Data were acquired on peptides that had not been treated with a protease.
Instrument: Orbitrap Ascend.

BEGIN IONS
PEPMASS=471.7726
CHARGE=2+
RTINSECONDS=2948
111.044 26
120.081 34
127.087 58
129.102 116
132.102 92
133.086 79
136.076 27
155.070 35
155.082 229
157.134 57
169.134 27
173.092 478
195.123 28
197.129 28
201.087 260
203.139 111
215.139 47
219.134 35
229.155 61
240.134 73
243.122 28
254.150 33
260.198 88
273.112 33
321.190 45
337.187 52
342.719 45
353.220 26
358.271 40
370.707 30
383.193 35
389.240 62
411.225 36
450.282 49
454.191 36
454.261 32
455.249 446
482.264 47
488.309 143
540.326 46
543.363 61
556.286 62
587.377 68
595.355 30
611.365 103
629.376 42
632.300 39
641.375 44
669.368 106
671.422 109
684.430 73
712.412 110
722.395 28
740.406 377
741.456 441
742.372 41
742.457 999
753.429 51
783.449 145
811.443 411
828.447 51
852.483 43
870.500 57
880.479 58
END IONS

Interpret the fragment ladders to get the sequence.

The precursor m/z of 471.7726 at charge 2+ translates to a neutral mass of 941.531 Da.

Start at 19.018 (water plus a proton) and follow the y series from the C-terminus:
y1 132.102: +113.084 = L/I
y2 203.139: +71.037 = A
y(n) 543.363: +340.224 = an unassigned stretch
y(n) 671.422: +128.059 = Q
y(n) 742.457: +71.035 = A
Remaining mass between the last y ion and MH+: 200.08 = a gap that fits A + E, or C + P (order open)

We read the b series from the N-terminus, starting from a proton (1.007):
b2 201.087: +200.080 = a gap that fits A + E, or C + P (order open)
b(n) 556.286: +355.199 = an unassigned stretch
b(n) 669.368: +113.082 = L/I
b(n) 740.406: +71.038 = A
b(n) 811.443: +71.037 = A
From: last b ion; to: whole peptide (MH+ - H2O); difference: 113.08 = L/I

Between the cleavages of b 556.286 and y 543.363, by the precursor mass: 156.10 = R

These steps get as far as <200.080>AQRLAAL, leaving the gaps open. Leu and Ile weigh the same, so both are written L.

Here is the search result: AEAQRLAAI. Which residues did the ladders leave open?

200.080: AE, 200.080 by calculation
Its calculated mass is 941.529 Da, and the precursor gives 941.531.

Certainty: confident, 99%
Annotation: 132.102 -> y1, 173.092 -> a2, 201.087 -> b2, 203.139 -> y2, 370.707 -> b7^2+, 543.363 -> y5, 556.286 -> b5, 641.375 -> a6, 669.368 -> b6, 671.422 -> y6, 712.412 -> a7, 722.395 -> b7-H2O, 740.406 -> b7, 742.457 -> y7, 783.449 -> a8, 811.443 -> b8
Looks chimeric with: AEGPVVEKI, charge 2, m/z 471.27; its peaks: 260.198 -> y2, 389.240 -> y3, 488.309 -> y4, 587.377 -> y5, 684.430 -> y6, 741.456 -> y7, 870.500 -> y8